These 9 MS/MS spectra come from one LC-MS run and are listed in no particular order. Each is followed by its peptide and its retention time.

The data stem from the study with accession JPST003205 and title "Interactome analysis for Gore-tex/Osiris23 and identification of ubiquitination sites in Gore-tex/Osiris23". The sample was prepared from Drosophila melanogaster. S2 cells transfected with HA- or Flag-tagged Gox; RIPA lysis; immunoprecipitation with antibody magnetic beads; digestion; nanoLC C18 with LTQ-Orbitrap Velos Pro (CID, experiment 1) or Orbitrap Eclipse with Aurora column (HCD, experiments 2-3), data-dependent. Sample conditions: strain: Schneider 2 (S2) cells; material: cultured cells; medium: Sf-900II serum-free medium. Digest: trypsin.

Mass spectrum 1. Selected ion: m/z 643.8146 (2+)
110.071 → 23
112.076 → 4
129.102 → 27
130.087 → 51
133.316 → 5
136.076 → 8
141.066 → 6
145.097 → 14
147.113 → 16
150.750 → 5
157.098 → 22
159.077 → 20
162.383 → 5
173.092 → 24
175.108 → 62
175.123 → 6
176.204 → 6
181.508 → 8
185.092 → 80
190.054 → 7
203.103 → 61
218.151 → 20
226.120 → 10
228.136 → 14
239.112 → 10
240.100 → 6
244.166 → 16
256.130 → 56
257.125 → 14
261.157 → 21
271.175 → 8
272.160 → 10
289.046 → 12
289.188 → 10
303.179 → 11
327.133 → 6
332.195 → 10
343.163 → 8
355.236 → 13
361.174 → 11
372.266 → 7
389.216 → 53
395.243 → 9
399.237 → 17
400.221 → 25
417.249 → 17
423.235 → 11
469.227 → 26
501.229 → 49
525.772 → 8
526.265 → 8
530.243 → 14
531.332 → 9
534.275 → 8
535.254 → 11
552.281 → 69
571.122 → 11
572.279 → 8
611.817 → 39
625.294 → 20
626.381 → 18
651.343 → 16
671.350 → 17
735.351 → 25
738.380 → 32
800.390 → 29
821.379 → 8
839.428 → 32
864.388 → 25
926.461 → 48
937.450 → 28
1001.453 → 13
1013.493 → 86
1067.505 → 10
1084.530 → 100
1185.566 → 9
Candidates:
- TTASSTSVYGANK (0.99)
Annotated peaks: 147.11 [y1+]; 261.16 [y2+]; 332.20 [y3+]; 389.22 [y4+]; 552.28 [y5+]; 651.34 [y6+]; 738.38 [y7+]; 839.43 [y8+]; 926.46 [y9+]; 1013.49 [y10+]; 1084.53 [y11+]; 1185.57 [y12+]; 203.10 [b2+]; 361.17 [b4+]; 735.35 [b8+]; 129.10 [y1-H2O+]; 130.09 [y1-NH3+]; 535.25 [y5-NH3+]; 1067.51 [y11-NH3+]; 185.09 [b2-H2O+]; 256.13 [b3-H2O+]; 343.16 [b4-H2O+]; 175.11 [a2+]; 141.07 [internal-AS-H2O]; 145.10 [internal-TA-CO]; 159.08 [internal-AS]; 173.09 [internal-TA]; 136.08 [Y immonium]
Retention time: 16.7 min

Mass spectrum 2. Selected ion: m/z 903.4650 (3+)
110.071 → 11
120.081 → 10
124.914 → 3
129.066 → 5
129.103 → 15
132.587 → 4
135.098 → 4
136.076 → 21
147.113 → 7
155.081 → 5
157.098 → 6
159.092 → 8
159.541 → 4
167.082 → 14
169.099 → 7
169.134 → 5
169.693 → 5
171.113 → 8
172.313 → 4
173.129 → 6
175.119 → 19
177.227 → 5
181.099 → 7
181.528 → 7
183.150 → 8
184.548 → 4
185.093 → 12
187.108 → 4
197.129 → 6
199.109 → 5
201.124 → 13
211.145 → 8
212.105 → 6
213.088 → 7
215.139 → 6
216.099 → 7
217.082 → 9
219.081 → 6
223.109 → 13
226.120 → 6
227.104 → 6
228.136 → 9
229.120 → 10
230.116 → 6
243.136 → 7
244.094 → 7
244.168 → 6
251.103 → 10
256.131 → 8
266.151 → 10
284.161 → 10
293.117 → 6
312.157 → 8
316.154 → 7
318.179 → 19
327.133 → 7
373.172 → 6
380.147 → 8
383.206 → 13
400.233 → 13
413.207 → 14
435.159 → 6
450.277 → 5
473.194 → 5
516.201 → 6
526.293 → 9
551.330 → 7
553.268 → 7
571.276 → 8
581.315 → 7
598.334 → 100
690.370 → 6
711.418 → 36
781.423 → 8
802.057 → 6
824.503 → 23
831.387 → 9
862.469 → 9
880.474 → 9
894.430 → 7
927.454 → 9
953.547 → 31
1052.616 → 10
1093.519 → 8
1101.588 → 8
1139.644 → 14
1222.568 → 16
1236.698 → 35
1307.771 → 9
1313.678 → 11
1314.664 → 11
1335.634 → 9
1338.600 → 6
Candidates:
- TDVGPTPIVSAM(ox)TDAPSVEILPTPQR (0.99)
Annotated peaks: 175.12 [y1+]; 400.23 [y3+]; 598.33 [y5+]; 711.42 [y6+]; 824.50 [y7+]; 953.55 [y8+]; 1052.62 [y9+]; 1139.64 [y10+]; 1236.70 [y11+]; 217.08 [b2+]; 316.15 [b3+]; 373.17 [b4+]; 571.28 [b6+]; 781.42 [b8+]; 880.47 [b9+]; 383.21 [y3-NH3+]; 581.32 [y5-NH3+]; 553.27 [b6-H2O+]; 862.47 [b9-H2O+]; 256.13 [internal-GPT]; 266.15 [internal-PSV-H2O]; 284.16 [internal-PSV]; 413.21 [internal-PSVE]; 435.16 [internal-AM(ox)TD]; 526.29 [internal-PSVEI]
Retention time: 38.0 min

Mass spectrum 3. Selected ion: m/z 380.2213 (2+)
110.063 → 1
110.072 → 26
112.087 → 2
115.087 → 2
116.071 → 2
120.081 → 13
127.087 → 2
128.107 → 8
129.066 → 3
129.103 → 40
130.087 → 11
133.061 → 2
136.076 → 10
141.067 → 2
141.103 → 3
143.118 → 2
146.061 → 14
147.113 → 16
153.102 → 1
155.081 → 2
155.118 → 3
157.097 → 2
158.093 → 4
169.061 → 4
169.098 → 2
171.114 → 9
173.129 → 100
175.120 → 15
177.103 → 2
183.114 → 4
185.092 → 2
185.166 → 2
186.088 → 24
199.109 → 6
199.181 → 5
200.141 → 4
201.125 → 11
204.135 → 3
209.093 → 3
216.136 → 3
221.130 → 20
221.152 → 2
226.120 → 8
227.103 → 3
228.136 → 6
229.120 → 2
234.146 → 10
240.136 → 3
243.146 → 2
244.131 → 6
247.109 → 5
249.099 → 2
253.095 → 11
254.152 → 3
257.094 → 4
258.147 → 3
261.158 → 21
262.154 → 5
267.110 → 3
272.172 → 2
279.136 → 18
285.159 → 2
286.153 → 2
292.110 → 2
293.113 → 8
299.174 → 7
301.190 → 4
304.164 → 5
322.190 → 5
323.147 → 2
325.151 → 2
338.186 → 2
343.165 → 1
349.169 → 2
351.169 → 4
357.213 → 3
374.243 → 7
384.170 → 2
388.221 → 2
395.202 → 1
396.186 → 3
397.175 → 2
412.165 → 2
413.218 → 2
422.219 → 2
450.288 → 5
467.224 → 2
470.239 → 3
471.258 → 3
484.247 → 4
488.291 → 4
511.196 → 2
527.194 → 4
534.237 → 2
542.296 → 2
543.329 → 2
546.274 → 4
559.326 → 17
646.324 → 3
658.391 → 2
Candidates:
- TVANLNK (0.99)
Annotated peaks: 147.11 [y1+]; 261.16 [y2+]; 374.24 [y3+]; 488.29 [y4+]; 559.33 [y5+]; 658.39 [y6+]; 201.13 [b2+]; 129.10 [y1-H2O+]; 130.09 [y1-NH3+]; 243.15 [y2-H2O+]; 244.13 [y2-NH3+]; 357.21 [y3-NH3+]; 471.26 [y4-NH3+]; 542.30 [y5-NH3+]; 183.11 [b2-H2O+]; 254.15 [b3-H2O+]; 173.13 [a2+]; 285.16 [internal-VAN]; 299.17 [internal-ANL]; 413.22 [internal-ANLN]
Retention time: 15.7 min

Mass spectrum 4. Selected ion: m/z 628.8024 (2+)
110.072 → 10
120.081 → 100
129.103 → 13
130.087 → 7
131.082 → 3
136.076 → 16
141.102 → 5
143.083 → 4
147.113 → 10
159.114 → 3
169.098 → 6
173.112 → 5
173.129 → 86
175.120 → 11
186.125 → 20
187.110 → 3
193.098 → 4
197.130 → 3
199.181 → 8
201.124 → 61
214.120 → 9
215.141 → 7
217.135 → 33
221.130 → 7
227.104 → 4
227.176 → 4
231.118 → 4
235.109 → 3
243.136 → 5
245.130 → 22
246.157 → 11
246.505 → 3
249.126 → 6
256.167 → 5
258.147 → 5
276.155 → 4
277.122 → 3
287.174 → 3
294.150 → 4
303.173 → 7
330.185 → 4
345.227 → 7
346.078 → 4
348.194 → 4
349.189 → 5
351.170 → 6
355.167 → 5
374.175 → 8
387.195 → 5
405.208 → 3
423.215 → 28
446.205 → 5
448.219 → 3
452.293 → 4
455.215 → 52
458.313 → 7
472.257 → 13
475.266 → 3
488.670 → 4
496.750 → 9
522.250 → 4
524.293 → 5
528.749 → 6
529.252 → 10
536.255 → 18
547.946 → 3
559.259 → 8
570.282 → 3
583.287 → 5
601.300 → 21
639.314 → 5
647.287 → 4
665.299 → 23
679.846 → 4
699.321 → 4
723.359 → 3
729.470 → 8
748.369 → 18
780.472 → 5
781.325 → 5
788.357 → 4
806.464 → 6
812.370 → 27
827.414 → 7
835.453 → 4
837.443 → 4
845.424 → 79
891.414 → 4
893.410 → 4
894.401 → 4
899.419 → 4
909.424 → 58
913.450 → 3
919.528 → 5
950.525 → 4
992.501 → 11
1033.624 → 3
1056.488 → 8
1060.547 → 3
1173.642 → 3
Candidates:
- SLFPFEGQGM(ox)K (0.99)
Annotated peaks: 147.11 [y1+]; 294.15 [y2+]; 351.17 [y3+]; 536.26 [y5+]; 665.30 [y6+]; 812.37 [y7+]; 909.42 [y8+]; 455.22 [y8++]; 1056.49 [y9+]; 528.75 [y9++]; 201.12 [b2+]; 348.19 [b3+]; 129.10 [y1-H2O+]; 130.09 [y1-NH3+]; 277.12 [y2-NH3+]; 287.17 [y3-CH4SO+]; 472.26 [y5-CH4SO+]; 601.30 [y6-CH4SO+]; 647.29 [y6-H2O+]; 748.37 [y7-CH4SO+]; 845.42 [y8-CH4SO+]; 891.41 [y8-H2O+]; 423.22 [y8-CH4SO++]; 446.21 [y8-H2O++]; 496.75 [y9-CH4SO++]; 330.19 [b3-H2O+]; 173.13 [a2+]; 217.14 [internal-FP-CO]; 245.13 [internal-FP]; 374.18 [internal-PFE]; 559.26 [internal-PFEGQ]; 120.08 [F immonium]
Retention time: 35.7 min

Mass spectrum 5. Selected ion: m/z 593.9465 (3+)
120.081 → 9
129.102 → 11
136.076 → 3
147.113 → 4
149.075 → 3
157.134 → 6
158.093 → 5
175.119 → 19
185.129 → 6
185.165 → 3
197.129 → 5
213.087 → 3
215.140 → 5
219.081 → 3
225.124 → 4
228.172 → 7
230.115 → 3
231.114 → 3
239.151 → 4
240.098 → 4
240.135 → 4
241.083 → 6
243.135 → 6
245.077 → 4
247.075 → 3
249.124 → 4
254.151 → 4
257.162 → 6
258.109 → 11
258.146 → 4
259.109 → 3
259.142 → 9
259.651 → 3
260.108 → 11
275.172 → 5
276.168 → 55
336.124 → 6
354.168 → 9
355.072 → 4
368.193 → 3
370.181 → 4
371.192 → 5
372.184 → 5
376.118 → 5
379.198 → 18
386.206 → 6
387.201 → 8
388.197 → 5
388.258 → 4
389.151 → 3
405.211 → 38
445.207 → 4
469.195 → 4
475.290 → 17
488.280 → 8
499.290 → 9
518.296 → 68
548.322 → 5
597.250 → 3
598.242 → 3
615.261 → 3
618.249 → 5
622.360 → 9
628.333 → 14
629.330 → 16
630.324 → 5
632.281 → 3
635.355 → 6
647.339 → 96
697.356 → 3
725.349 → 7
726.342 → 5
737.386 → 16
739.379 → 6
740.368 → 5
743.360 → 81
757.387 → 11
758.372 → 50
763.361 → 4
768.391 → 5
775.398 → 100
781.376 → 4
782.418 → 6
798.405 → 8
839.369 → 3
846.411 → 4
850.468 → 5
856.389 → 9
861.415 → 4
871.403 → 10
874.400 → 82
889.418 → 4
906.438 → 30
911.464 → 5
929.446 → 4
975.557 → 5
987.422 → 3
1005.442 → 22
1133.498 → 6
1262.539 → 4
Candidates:
- KQELEDMMQELETR (0.99)
Annotated peaks: 175.12 [y1+]; 276.17 [y2+]; 405.21 [y3+]; 518.30 [y4+]; 259.65 [y4++]; 647.34 [y5+]; 775.40 [y6+]; 906.44 [y7+]; 257.16 [b2+]; 386.21 [b3+]; 499.29 [b4+]; 628.33 [b5+]; 743.36 [b6+]; 372.18 [b6++]; 874.40 [b7+]; 1005.44 [b8+]; 1133.50 [b9+]; 1262.54 [b10+]; 158.09 [y1-NH3+]; 259.14 [y2-NH3+]; 387.20 [y3-H2O+]; 629.33 [y5-H2O+]; 757.39 [y6-H2O+]; 758.37 [y6-NH3+]; 379.20 [y6-H2O++]; 889.42 [y7-NH3+]; 445.21 [y7-NH3++]; 239.15 [b2-H2O+]; 240.14 [b2-NH3+]; 120.08 [b2-H2O++]; 368.19 [b3-H2O+]; 725.35 [b6-H2O+]; 856.39 [b7-H2O+]; 987.42 [b8-H2O+]; 846.41 [a7+]; 215.14 [internal-EL-CO]; 219.08 [internal-DM-CO]; 225.12 [internal-EL-H2O]; 230.12 [internal-QE-CO]; 240.10 [internal-QE-H2O]; 243.14 [internal-EL]; 245.08 [internal-ED]; 247.08 [internal-DM]; 258.11 [internal-QE]; 260.11 [internal-MQ]; 371.19 [internal-QEL]; 376.12 [internal-EDM]; 389.15 [internal-MQE]
Retention time: 36.4 min

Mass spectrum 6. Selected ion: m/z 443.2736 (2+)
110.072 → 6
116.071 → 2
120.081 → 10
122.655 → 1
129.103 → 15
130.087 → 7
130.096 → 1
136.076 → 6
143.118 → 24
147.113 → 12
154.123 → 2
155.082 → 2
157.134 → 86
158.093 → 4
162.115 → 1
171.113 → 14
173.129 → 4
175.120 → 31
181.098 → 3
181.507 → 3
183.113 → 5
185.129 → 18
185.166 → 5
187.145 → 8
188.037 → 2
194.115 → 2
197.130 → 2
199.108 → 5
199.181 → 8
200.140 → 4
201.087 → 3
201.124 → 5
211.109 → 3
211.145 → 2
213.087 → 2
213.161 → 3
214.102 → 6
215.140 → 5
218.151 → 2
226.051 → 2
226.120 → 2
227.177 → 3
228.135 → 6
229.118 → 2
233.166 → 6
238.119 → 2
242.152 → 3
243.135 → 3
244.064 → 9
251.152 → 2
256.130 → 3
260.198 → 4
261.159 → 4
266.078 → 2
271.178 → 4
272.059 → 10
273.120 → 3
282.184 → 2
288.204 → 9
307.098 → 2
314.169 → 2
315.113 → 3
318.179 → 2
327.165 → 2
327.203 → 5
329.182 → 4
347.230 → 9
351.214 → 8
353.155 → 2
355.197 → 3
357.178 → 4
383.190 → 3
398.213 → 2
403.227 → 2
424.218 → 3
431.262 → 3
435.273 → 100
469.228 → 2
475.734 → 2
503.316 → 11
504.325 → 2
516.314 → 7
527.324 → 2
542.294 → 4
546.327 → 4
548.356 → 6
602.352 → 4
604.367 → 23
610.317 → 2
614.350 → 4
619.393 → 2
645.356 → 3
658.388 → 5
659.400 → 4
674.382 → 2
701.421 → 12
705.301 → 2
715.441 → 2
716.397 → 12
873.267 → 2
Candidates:
- ALPTGVSLK (0.95)
Annotated peaks: 147.11 [y1+]; 260.20 [y2+]; 347.23 [y3+]; 503.32 [y5+]; 604.37 [y6+]; 701.42 [y7+]; 351.21 [y7++]; 185.13 [b2+]; 282.18 [b3+]; 129.10 [y1-H2O+]; 130.09 [y1-NH3+]; 215.14 [y4-NH3++]; 157.13 [a2+]; 238.12 [internal-PTG-H2O]; 256.13 [internal-PTG]; 355.20 [internal-PTGV]
Retention time: 29.0 min

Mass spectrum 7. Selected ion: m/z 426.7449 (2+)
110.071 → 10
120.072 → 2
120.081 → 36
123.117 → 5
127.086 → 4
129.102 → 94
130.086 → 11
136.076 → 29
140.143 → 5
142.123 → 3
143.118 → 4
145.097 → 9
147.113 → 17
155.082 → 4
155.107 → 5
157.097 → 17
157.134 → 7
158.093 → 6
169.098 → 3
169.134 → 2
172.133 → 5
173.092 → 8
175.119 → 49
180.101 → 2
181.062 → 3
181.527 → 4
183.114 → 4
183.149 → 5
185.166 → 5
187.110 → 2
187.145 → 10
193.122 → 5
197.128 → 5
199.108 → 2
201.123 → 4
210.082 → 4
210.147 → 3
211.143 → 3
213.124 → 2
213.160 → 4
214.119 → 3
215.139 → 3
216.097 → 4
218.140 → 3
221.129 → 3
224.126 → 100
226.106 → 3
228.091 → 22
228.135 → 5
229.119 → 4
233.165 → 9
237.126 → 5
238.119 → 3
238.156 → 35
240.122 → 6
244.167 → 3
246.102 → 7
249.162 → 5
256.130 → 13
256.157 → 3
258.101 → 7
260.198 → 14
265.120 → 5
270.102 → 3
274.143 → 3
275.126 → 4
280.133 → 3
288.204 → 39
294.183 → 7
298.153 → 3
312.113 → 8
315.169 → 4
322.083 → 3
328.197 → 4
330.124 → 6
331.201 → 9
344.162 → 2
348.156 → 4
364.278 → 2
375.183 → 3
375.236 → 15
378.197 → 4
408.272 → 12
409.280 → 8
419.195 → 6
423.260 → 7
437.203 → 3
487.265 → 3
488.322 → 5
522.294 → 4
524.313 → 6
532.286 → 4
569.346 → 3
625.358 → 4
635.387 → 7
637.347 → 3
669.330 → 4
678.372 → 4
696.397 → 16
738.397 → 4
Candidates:
- GVATTYLK (0.99)
Annotated peaks: 147.11 [y1+]; 260.20 [y2+]; 423.26 [y3+]; 524.31 [y4+]; 625.36 [y5+]; 696.40 [y6+]; 157.10 [b2+]; 228.14 [b3+]; 130.09 [y1-NH3+]; 678.37 [y6-H2O+]; 129.10 [a2+]; 256.13 [internal-ATT-H2O]; 274.14 [internal-ATT]; 437.20 [internal-ATTY]; 136.08 [Y immonium]
Retention time: 24.4 min

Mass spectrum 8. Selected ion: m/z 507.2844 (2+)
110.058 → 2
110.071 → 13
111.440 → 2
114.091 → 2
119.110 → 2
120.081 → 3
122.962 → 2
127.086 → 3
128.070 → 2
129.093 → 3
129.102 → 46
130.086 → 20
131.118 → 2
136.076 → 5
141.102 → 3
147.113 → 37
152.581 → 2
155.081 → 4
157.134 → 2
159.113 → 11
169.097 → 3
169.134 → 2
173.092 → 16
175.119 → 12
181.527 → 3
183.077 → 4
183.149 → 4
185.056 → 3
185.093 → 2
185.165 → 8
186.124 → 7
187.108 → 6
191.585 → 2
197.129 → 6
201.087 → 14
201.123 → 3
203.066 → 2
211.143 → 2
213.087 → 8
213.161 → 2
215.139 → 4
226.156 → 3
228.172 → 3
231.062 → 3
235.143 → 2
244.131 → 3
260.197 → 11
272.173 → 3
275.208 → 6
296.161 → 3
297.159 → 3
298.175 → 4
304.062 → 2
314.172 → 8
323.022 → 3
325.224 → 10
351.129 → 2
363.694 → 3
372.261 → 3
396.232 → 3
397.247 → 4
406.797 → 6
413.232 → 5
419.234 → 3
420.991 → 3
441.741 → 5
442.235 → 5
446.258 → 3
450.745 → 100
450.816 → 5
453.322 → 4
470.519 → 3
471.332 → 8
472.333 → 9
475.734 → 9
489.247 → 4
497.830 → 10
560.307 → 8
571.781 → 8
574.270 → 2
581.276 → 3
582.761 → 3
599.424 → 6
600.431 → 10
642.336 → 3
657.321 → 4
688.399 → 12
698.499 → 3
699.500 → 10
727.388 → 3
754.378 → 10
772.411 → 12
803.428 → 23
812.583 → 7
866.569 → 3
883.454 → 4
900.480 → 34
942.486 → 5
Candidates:
- IPDKNEGIK (0.99)
Annotated peaks: 147.11 [y1+]; 260.20 [y2+]; 446.26 [y4+]; 560.31 [y5+]; 688.40 [y6+]; 803.43 [y7+]; 900.48 [y8+]; 450.75 [y8++]; 211.14 [b2+]; 754.38 [b7+]; 129.10 [y1-H2O+]; 130.09 [y1-NH3+]; 883.45 [y8-NH3+]; 441.74 [y8-H2O++]; 442.24 [y8-NH3++]; 183.15 [a2+]; 298.18 [a3+]
Retention time: 15.4 min

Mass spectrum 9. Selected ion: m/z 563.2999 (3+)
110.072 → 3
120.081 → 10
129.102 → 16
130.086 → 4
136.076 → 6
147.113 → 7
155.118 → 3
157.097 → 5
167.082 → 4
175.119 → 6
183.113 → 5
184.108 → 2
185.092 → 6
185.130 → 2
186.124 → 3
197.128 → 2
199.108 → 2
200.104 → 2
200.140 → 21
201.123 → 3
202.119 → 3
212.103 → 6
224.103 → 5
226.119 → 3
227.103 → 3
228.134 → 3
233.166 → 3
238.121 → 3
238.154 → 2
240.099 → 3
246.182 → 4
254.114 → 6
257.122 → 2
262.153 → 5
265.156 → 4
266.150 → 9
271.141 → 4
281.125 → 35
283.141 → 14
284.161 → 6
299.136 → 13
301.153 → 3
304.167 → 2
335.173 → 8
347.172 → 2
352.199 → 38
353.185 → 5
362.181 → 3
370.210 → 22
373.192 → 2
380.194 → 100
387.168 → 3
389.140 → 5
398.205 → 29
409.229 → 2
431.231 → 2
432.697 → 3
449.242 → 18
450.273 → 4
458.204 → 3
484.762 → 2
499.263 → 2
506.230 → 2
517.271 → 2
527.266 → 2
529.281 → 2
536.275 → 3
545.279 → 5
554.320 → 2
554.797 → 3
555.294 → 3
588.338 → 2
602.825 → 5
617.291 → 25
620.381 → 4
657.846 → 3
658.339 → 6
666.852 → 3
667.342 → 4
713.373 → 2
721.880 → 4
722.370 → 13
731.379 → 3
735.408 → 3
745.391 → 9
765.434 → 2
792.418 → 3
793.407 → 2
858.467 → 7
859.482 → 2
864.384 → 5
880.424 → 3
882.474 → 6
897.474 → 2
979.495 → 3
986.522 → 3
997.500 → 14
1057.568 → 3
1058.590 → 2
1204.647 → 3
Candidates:
- NLQQFAQLKPEESR (0.90)
Annotated peaks: 175.12 [y1+]; 262.15 [y2+]; 617.29 [y5+]; 745.39 [y6+]; 373.19 [y6++]; 858.47 [y7+]; 986.52 [y8+]; 1057.57 [y9+]; 529.28 [y9++]; 1204.65 [y10+]; 602.83 [y10++]; 666.85 [y11++]; 228.13 [b2+]; 484.76 [y8-H2O++]; 657.85 [y11-H2O++]; 658.34 [y11-NH3++]; 721.88 [y12-H2O++]; 722.37 [y12-NH3++]; 200.14 [a2+]; 120.08 [F immonium]
Retention time: 30.1 min